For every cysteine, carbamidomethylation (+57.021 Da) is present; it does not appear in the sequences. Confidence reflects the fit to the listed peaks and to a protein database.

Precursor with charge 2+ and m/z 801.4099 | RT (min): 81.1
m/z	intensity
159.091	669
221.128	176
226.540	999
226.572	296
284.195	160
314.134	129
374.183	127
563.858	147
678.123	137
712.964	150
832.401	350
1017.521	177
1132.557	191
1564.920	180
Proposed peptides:
  LGLWDGKPDTWWK: fair
  IGLWDGKPDTWWK: speculative
Fragment matches, taking the likeliest candidate: immonium W (159.091), y6 (832.401), y9 (1132.557), y8 (1017.521), b3 (284.195), internal PDT (314.134)

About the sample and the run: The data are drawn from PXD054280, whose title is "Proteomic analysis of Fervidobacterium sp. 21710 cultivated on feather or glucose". The study asks which enzymes the thermophilic anaerobic bacterium Fervidobacterium sp. 21710 uses to degrade chicken feather keratin. Cells were grown with feather or glucose as sole carbon source, and both the cellular proteome and the exoproteome were analysed by label-free shotgun proteomics and compared between feather and glucose cultures. Conditions of this sample: organism: Fervidobacterium sp; strain: DSM 21710; genome: CP126500. Cleaved with trypsin. The spectra were recorded on Orbitrap Exploris 480.